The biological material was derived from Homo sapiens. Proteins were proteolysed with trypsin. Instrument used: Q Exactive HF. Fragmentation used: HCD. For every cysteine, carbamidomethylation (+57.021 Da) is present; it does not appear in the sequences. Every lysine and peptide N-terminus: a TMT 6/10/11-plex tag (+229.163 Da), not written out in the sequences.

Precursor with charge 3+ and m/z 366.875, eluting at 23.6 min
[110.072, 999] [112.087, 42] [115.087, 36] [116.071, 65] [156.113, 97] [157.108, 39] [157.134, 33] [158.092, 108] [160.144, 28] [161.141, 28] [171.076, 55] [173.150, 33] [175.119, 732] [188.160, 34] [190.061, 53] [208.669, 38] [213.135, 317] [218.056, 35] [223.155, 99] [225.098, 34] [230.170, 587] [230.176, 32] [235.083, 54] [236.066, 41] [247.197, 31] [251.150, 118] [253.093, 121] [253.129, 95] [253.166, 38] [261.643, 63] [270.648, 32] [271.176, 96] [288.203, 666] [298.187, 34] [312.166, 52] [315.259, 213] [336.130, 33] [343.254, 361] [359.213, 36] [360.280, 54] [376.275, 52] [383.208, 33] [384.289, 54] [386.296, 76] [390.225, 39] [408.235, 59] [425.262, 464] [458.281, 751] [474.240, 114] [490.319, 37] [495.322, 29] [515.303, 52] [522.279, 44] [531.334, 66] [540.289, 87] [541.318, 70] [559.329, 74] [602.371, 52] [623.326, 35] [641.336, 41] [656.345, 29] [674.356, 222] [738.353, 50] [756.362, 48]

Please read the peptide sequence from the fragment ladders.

Precursor m/z = 366.875, charge = 3+, neutral mass = 1097.603 Da.

From the C-terminus, the y series, with water plus one proton (19.018) as its origin:
y1 175.119: +156.101 = R
y2 288.203: +113.084 = L/I
y3 425.262: +137.059 = H
y4 540.289: +115.027 = D
y5 641.336: +101.047 = T
y6 756.362: +115.026 = D
Spacing between the final y ion and MH+: 342.25 = L/I with the terminal +229.16

The b ladder begins at 1.007 (a proton) and is read from the N-terminus:
b1 343.254: +342.247 = L/I with the terminal +229.16
b2 458.281: +115.027 = D
b3 559.329: +101.048 = T
b4 674.356: +115.027 = D
Difference between MH+ less water and the last b ion: 406.24 = residues left unassigned

Match = LDTDHLR, mass (calc.) = 1097.603 Da. Note that the steps do not separate L from I.

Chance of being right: 99%
What each peak is: Imm-H = 110.07, b2 = 458.28, y1 = 175.12, y2 = 288.20, tag ion = 230.17, y3 = 425.26, b1 = 343.25, y3++ = 213.14, b4 = 674.36, a1 = 315.26, DH internal = 253.09, HL internal = 251.15, y1-NH3 = 158.09, HL-CO internal = 223.16, y2-NH3 = 271.18, y4 = 540.29, b3 = 559.33, b3-H2O = 541.32, a3 = 531.33, y4-H2O++ = 261.64, y3-NH3 = 408.24, y5-H2O++ = 312.17, y6-H2O = 738.35, y6 = 756.36, y4-H2O = 522.28, Imm-R-NH3 = 112.09, y5 = 641.34, y1-H2O = 157.11, y5-H2O = 623.33, DH-CO internal = 225.10, y4++ = 270.65, b4-H2O = 656.35